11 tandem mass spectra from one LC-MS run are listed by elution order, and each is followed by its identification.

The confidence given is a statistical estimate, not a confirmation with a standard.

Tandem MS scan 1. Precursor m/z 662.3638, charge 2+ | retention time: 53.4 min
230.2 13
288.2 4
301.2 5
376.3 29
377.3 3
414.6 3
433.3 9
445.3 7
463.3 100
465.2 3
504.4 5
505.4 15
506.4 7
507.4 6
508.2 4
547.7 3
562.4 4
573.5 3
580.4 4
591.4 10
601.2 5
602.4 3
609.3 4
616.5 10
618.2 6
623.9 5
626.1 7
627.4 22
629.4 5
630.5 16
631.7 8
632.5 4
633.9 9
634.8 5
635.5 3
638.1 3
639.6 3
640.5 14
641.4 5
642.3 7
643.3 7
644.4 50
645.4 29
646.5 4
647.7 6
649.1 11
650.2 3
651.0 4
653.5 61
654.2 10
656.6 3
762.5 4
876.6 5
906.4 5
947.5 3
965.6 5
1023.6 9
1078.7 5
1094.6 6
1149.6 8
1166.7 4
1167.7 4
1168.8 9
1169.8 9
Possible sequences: {"[TMT6plex]-AFNQSSTLAR": 0.90}
Mods: a TMT 6/10/11-plex tag on the N-terminus; Theoretical neutral mass: 1322.7146 Da; Cleavages seen: 6 of 9; Precursor neutral mass: 1322.713 Da
Fragment matches: {"y7": 762.5, "y8": 876.6, "y9": 1023.6, "b1": 301.2, "b3": 562.4, "b7": 965.6, "b8": 1078.7, "b9": 1149.6, "y6-H2O": 616.5, "b7-H2O": 947.5, "p-H2O++": 653.5, "p-NH3++": 654.2}

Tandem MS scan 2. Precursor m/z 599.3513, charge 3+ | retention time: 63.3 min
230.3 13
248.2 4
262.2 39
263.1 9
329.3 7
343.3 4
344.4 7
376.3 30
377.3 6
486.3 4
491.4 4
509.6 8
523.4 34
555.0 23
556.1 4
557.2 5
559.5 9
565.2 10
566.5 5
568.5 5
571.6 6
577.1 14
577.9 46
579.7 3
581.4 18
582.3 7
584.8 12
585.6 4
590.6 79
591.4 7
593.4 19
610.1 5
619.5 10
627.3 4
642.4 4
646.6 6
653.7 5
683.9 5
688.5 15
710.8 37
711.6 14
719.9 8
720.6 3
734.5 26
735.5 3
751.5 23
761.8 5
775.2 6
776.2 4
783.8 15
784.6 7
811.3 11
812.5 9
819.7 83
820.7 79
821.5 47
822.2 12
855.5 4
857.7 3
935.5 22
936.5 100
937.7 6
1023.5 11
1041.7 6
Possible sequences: {"[TMT6plex]-VTEEK[TMT6plex]PYDK[TMT6plex]": 0.99}
Mods: a TMT 6/10/11-plex tag on the N-terminus, a TMT 6/10/11-plex tag on K5 and a TMT 6/10/11-plex tag on K9; Theoretical neutral mass: 1795.0336 Da; Cleavages seen: 7 of 8; Precursor neutral mass: 1795.032 Da
Fragment matches: {"y1": 376.3, "y2": 491.4, "y4": 751.5, "y5++": 555.0, "y6++": 619.5, "y7++": 683.9, "y8++": 734.5, "b1": 329.3, "b3": 559.5, "b4": 688.5, "b5++": 523.4, "b8++": 710.8, "p-H2O+++": 593.4, "y1 isotope": 377.3}

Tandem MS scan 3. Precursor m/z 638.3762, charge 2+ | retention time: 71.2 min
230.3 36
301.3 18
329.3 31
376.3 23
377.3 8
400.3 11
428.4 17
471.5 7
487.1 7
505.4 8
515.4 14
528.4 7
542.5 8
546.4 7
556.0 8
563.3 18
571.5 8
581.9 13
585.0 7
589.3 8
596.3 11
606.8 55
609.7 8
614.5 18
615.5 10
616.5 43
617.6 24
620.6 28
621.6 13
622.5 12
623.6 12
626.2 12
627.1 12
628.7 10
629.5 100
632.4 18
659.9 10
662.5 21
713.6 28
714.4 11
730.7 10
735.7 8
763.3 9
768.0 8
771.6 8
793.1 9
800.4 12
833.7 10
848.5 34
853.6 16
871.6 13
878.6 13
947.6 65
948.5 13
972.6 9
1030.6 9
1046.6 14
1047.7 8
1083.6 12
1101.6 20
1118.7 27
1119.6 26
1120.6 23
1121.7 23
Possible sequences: {"[TMT6plex]-VVSVVSATER": 0.99}
Mods: a TMT 6/10/11-plex tag on the N-terminus; Theoretical neutral mass: 1274.7397 Da; Cleavages seen: 9 of 9; Precursor neutral mass: 1274.738 Da
Fragment matches: {"y5": 563.3, "y6": 662.5, "y8": 848.5, "y9": 947.6, "b1": 329.3, "b2": 428.4, "b3": 515.4, "b4": 614.5, "b5": 713.6, "b6": 800.4, "b7": 871.6, "b8": 972.6, "b9": 1101.6, "y5-NH3": 546.4, "b7-H2O": 853.6, "b9-H2O": 1083.6, "a1": 301.3, "a2": 400.3, "p-H2O++": 629.5, "b5 isotope": 714.4, "y9 isotope": 948.5}

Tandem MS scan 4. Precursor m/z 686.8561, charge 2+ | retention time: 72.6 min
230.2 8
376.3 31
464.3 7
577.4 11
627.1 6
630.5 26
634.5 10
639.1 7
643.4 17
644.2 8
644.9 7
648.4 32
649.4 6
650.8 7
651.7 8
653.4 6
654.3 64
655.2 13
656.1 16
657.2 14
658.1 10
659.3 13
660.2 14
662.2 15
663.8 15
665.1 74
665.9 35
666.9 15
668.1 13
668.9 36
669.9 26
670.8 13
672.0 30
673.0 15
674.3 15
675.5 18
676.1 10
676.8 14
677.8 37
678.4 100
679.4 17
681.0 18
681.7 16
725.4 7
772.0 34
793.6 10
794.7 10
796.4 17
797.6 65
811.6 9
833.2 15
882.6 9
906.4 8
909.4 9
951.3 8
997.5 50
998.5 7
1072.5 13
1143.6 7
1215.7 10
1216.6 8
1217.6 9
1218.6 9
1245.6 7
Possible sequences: {"[TMT6plex]-AYLAYADNSR": 0.99}
Mods: a TMT 6/10/11-plex tag on the N-terminus; Theoretical neutral mass: 1371.6986 Da; Cleavages seen: 7 of 9; Precursor neutral mass: 1371.698 Da
Fragment matches: {"y3": 376.3, "y6": 725.4, "y7": 796.4, "y8": 909.4, "y9": 1072.5, "b2": 464.3, "b3": 577.4, "b4": 648.4, "b5": 811.6, "b6": 882.6, "b7": 997.5, "b4-H2O": 630.5, "b5-H2O": 793.6, "p-H2O++": 677.8, "b4 isotope": 649.4, "b7 isotope": 998.5}

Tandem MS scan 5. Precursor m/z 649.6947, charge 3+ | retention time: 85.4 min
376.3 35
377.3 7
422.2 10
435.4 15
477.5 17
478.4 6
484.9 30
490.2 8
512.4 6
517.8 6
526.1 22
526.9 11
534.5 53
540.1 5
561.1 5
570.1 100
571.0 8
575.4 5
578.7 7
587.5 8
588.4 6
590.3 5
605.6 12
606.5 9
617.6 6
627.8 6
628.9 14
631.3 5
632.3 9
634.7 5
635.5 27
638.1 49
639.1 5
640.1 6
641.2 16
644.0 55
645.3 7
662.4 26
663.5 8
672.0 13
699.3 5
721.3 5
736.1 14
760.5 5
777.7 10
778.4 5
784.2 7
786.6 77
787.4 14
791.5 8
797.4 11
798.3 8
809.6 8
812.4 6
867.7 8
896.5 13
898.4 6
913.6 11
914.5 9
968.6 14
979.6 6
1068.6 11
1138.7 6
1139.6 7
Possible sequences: {"[TMT6plex]-GNPEGQGVVAFGQTK[TMT6plex]": 0.99}
Mods: a TMT 6/10/11-plex tag on the N-terminus and a TMT 6/10/11-plex tag on K15; Theoretical neutral mass: 1946.0627 Da; Cleavages seen: 10 of 14; Precursor neutral mass: 1946.062 Da
Fragment matches: {"y1": 376.3, "y2": 477.5, "y3": 605.6, "y4": 662.4, "y5": 809.6, "y7": 979.6, "y8++": 540.1, "y10++": 632.3, "b6": 812.4, "b7++": 435.4, "b8": 968.6, "b8++": 484.9, "b9++": 534.5, "b10": 1138.7, "b10++": 570.1, "b12++": 672.0, "b13++": 736.1, "b14++": 786.6, "y3-H2O": 587.5, "y5-H2O": 791.5, "b10-H2O++": 561.1, "b14-H2O++": 777.7, "y1 isotope": 377.3, "y2 isotope": 478.4, "y4 isotope": 663.5}

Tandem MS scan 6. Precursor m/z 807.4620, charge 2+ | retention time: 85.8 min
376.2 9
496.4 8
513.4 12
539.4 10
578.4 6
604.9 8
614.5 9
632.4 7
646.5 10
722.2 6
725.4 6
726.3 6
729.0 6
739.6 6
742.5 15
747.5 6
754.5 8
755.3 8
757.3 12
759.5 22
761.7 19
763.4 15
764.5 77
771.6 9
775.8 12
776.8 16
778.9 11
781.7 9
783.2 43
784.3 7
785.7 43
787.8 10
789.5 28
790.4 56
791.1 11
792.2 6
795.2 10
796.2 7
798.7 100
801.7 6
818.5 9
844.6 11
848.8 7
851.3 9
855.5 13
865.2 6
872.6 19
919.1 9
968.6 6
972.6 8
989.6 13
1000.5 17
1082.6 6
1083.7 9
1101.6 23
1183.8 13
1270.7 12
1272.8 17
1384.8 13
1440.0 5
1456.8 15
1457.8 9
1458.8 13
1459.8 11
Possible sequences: {"[TMT6plex]-NSTNLIQTPQIR": 0.99}
Mods: a TMT 6/10/11-plex tag on the N-terminus; Theoretical neutral mass: 1612.9100 Da; Cleavages seen: 9 of 11; Precursor neutral mass: 1612.909 Da
Fragment matches: {"y4": 513.4, "y5": 614.5, "y6": 742.5, "y7": 855.5, "y8": 968.6, "y9": 1082.6, "y10": 1183.8, "y11": 1270.7, "b4": 646.5, "b5": 759.5, "b6": 872.6, "b7": 1000.5, "b8": 1101.6, "b11": 1440.0, "y4-NH3": 496.4, "y6-NH3": 725.4, "b8-H2O": 1083.7, "a6": 844.6, "a7": 972.6, "p-H2O++": 798.7}

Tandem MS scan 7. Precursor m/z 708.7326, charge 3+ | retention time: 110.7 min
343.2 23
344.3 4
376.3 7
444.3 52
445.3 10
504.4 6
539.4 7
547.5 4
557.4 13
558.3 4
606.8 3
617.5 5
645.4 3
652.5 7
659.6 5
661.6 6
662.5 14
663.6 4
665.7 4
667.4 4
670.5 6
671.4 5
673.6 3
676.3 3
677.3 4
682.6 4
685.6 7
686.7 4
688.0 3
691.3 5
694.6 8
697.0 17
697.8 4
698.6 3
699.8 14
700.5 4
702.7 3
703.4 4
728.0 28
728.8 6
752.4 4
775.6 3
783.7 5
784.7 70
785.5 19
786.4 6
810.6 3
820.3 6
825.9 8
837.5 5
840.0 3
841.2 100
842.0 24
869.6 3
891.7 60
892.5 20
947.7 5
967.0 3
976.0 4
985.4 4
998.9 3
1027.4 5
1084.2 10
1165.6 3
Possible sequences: {"[TMT6plex]-ASASAPAPASATEILLTPAR": 0.90}
Mods: a TMT 6/10/11-plex tag on the N-terminus; Theoretical neutral mass: 2123.1789 Da; Cleavages seen: 6 of 19; Precursor neutral mass: 2123.176 Da
Fragment matches: {"y3": 343.2, "y4": 444.3, "y5": 557.4, "y7": 783.7, "b5": 617.5, "b14++": 728.0, "b15++": 784.7, "b16++": 841.2, "b17++": 891.7, "y5-H2O": 539.4, "y14-H2O++": 697.0, "b13-H2O++": 662.5, "y4 isotope": 445.3, "y5 isotope": 558.3}

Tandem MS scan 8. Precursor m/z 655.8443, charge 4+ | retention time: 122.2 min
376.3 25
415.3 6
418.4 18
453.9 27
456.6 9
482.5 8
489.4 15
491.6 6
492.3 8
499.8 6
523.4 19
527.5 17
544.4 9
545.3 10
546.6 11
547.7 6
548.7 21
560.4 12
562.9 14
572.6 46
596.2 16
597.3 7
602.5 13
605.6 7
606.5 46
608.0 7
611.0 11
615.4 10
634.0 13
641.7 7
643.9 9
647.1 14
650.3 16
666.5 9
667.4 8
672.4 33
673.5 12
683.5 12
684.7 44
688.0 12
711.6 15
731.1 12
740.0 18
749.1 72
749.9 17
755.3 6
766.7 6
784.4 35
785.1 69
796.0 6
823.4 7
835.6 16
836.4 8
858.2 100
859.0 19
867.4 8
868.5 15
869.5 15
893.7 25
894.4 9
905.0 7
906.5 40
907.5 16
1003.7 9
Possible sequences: {"[TMT6plex]-GQSLGYAFAEFQEHEHALK[TMT6plex]": 0.99}
Mods: a TMT 6/10/11-plex tag on the N-terminus and a TMT 6/10/11-plex tag on K19; Theoretical neutral mass: 2619.3487 Da; Cleavages seen: 13 of 18; Precursor neutral mass: 2619.348 Da
Fragment matches: {"y1": 376.3, "y2": 489.4, "y3": 560.4, "y6++": 482.5, "y8++": 611.0, "y9++": 684.7, "y10++": 749.1, "y11++": 784.4, "y12++": 858.2, "y12+++": 572.6, "y13++": 893.7, "y15++": 1003.7, "b2": 415.3, "b4": 615.4, "b5": 672.4, "b6": 835.6, "b7": 906.5, "b9++": 562.9, "b5 isotope": 673.5, "b6 isotope": 836.4, "b7 isotope": 907.5}

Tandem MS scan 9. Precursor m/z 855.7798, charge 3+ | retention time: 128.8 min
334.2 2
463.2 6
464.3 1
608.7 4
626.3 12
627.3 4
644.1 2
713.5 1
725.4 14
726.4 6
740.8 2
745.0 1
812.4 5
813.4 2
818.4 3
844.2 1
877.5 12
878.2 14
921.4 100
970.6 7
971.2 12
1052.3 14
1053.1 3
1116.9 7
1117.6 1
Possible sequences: {"[Acetyl]-AGYEYVSPEQLAGFDK[TMT6plex]YK[TMT6plex]": 0.90}
Mods: acetylation on the N-terminus, a TMT 6/10/11-plex tag on K16 and a TMT 6/10/11-plex tag on K18; Theoretical neutral mass: 2564.3205 Da; Cleavages seen: 6 of 17; Precursor neutral mass: 2564.318 Da
Fragment matches: {"y11++": 877.5, "y12++": 921.4, "y13++": 970.6, "y14++": 1052.3, "y15++": 1116.9, "y17+++": 818.4, "b3": 334.2, "b4": 463.2, "b5": 626.3, "b6": 725.4, "b7": 812.4, "b4 isotope": 464.3, "b5 isotope": 627.3, "b6 isotope": 726.4, "b7 isotope": 813.4}

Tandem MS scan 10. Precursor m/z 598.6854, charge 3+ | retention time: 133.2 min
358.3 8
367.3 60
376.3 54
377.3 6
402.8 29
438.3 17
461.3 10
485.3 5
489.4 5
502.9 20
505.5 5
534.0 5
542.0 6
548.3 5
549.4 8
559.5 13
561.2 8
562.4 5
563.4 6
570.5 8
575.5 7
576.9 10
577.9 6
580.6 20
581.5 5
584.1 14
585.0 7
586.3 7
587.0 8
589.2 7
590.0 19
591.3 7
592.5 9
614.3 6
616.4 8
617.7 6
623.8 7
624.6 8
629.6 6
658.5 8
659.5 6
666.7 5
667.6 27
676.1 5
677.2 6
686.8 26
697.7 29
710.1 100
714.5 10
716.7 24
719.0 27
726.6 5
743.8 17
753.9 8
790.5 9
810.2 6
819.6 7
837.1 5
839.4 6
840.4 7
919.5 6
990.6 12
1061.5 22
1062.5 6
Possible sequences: {"[Acetyl]-ATFVSELEAAK[TMT6plex]K[TMT6plex]": 0.99}
Mods: acetylation on the N-terminus, a TMT 6/10/11-plex tag on K11 and a TMT 6/10/11-plex tag on K12; Theoretical neutral mass: 1793.0340 Da; Cleavages seen: 9 of 11; Precursor neutral mass: 1793.034 Da
Fragment matches: {"y1": 376.3, "y2++": 367.3, "y3++": 402.8, "y4++": 438.3, "y5++": 502.9, "y6++": 559.5, "y8++": 667.6, "y11+++": 561.2, "b4": 461.3, "b5": 548.3, "b7": 790.5, "b8": 919.5, "b9": 990.6, "b10": 1061.5, "b11++": 710.1, "y8-H2O++": 658.5, "y1 isotope": 377.3, "b10 isotope": 1062.5}

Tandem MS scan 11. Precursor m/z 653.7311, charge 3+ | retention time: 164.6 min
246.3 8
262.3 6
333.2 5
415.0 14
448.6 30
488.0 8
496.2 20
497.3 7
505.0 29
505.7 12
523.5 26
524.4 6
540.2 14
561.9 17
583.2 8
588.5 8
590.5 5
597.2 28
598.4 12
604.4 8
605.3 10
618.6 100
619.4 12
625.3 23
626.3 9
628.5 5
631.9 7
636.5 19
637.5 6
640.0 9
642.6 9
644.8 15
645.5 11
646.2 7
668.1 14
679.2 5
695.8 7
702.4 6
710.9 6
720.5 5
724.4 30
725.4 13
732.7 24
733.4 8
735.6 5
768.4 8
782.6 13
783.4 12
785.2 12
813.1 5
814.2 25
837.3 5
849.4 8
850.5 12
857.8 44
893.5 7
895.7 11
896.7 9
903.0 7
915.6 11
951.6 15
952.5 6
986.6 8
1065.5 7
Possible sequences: {"[TMT6plex]-VLGLGLLINLVEYSAR": 0.99}
Mods: a TMT 6/10/11-plex tag on the N-terminus; Theoretical neutral mass: 1958.1767 Da; Cleavages seen: 10 of 15; Precursor neutral mass: 1958.171 Da
Fragment matches: {"y2": 246.3, "y3": 333.2, "y4": 496.2, "y5": 625.3, "y6": 724.4, "y8": 951.6, "y11++": 646.2, "b6": 782.6, "b7": 895.7, "b8++": 505.0, "b9++": 561.9, "b10++": 618.6, "b11++": 668.1, "b12++": 732.7, "b13++": 814.2, "b14++": 857.8, "y4 isotope": 497.3, "y5 isotope": 626.3, "y6 isotope": 725.4, "y8 isotope": 952.5}

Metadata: Taxonomy: Homo sapiens. Digestion: trypsin. Acquisition details: instrument Orbitrap Fusion Lumos, fragmentation CID. Fragments were measured at unit resolution, so match them within 0.5 m/z.